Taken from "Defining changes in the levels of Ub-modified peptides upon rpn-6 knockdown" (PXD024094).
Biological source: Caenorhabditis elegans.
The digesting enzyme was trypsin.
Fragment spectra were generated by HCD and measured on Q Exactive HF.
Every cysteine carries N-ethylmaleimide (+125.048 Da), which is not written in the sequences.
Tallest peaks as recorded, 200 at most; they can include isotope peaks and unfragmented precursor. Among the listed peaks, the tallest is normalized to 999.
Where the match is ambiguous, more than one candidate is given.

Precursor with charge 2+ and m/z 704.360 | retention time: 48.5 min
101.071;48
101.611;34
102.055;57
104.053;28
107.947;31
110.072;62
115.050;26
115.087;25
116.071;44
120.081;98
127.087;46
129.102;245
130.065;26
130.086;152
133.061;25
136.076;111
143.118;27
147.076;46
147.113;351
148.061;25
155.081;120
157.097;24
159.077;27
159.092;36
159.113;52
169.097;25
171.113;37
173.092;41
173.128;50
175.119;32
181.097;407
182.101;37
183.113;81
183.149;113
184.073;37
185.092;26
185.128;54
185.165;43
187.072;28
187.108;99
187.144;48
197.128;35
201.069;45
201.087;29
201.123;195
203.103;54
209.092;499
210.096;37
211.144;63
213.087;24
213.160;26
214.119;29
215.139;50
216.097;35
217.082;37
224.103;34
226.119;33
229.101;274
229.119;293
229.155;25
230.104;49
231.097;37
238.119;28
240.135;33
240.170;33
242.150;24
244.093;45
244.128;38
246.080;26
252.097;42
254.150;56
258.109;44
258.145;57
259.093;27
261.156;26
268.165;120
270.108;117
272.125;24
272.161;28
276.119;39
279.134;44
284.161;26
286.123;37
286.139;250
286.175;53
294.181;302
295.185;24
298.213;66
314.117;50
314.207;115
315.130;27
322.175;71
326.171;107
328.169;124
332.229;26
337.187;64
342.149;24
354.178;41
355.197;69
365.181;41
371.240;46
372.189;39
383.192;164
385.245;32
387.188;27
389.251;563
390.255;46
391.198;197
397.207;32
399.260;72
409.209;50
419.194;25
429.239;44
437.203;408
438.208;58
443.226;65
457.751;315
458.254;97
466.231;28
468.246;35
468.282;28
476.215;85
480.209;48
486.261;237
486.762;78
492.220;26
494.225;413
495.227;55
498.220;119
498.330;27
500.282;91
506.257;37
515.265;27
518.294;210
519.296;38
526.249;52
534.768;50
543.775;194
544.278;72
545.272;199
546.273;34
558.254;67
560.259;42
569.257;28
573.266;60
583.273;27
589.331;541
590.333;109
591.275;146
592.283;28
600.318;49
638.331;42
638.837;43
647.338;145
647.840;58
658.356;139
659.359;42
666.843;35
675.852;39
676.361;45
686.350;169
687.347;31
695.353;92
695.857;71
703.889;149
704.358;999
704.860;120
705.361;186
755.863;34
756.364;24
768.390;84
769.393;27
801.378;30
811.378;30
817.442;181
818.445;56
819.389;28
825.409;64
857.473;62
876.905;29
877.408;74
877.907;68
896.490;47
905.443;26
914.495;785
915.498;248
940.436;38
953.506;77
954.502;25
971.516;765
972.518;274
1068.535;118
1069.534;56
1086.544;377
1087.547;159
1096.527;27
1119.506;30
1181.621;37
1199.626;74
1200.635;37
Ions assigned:
101.071  imm(Q)
102.055  imm(E)
127.087  internal-GP-CO
129.102  y(1)-H2O
130.086  y(1)-NH3
147.113  y(1)
155.081  internal-GP
159.077  internal-DA-CO
173.092  internal-AE-CO
181.097  a(2)
182.101  a(2) iso1
183.149  internal-PI-CO
187.072  internal-DA
201.087  internal-AE
201.123  internal-ID-CO
209.092  b(2)
210.096  b(2) iso1
211.144  internal-PI
229.119  internal-ID
268.165  internal-GPL
270.108  internal-DGP
286.139  internal-IDG
294.181  a(3)
295.185  a(3) iso1
322.175  b(3)
326.171  internal-PID
354.178  internal-EK[GG]-H2O
371.240  y(2)-H2O
372.189  internal-EK[GG]
383.192  internal-PIDG
389.251  y(2)
390.255  y(2) iso1
397.207  internal-PLDA
409.209  a(4)
419.194  b(4)-H2O
437.203  b(4)
438.208  b(4) iso1
443.226  internal-AEK[GG]
457.751  y(7)^2
458.254  y(7)^2 iso1
466.231  a(5)
476.215  b(5)-H2O
486.261  y(8)^2
486.762  y(8)^2 iso1
494.225  b(5)
495.227  b(5) iso1
500.282  y(3)-H2O
518.294  y(3)
519.296  y(3) iso1
526.249  internal-PLDAE
534.768  y(9)-H2O^2
543.775  y(9)^2
544.278  y(9)^2 iso1
558.254  internal-DAEK[GG]
573.266  b(6)-H2O
589.331  y(4)
590.333  y(4) iso1
591.275  b(6)
592.283  b(6) iso1
600.318  y(10)^2
686.350  b(7)-H2O
687.347  b(7)-H2O iso1
695.353  parent-H2O^2
695.857  parent-H2O^2 iso1
704.358  parent^2
704.860  parent^2 iso1
705.361  parent^2 iso2
768.390  internal-PLDAEK[GG]
769.393  internal-PLDAEK[GG] iso1
801.378  b(8)-H2O
817.442  y(6)
818.445  y(6) iso1
819.389  b(8)
896.490  y(7)-H2O
914.495  y(7)
915.498  y(7) iso1
953.506  y(8)-H2O
954.502  y(8)-H2O iso1
971.516  y(8)
972.518  y(8) iso1
1068.535  y(9)-H2O
1069.534  y(9)-H2O iso1
1086.544  y(9)
1087.547  y(9) iso1
1181.621  y(10)-H2O
1199.626  y(10)
1200.635  y(10) iso1
Call: [Gln->pyro-Glu]-QPIDGPLDAEK[GG]K
Certainty: 99%
PTMs: cyclisation to pyroglutamate on the N-terminus and a diglycine remnant of ubiquitin on K11
Elemental formula: C61H98N16O22
Theoretical neutral mass: 1406.7042 Da
Share of listed intensity explained: 70%
Bond coverage: 9 of 11
Precursor neutral mass: 1406.705 Da
Stretches of unproven order: Q1-P2, L7-D8